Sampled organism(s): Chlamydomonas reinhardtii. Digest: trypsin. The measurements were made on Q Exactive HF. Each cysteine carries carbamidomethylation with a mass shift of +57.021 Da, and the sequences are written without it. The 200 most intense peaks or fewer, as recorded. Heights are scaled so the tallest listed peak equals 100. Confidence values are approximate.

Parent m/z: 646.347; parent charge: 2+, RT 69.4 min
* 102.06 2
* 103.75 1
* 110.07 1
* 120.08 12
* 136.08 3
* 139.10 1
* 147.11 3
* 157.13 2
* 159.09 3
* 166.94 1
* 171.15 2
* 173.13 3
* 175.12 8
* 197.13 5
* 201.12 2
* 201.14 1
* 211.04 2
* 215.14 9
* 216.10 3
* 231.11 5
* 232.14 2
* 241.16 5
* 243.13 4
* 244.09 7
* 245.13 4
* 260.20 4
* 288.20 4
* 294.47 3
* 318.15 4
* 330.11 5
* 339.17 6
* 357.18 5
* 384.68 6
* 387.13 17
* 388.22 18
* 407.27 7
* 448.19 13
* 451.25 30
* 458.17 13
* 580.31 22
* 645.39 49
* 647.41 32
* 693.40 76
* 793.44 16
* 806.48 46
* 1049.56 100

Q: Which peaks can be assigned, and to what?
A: 175.12 (y1), 288.20 (y2), 580.31 (y4), 693.40 (y5), 806.48 (y6), 1049.56 (y8), 243.13 (b2), 357.18 (b3), 339.17 (b3-H2O), 102.06 (a1), 215.14 (a2), 216.10 (int NE-CO), 244.09 (int NE), 136.08 (Y immonium)

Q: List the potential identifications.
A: EINEIIEYLR, confident, 99%

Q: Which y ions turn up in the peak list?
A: y1, y2, y4, y5, y6 and y8.

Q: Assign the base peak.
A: Ion: y8. m/z: 1049.56. Corresponds to the last 8 residues (NEIIEYLR), charge 1+.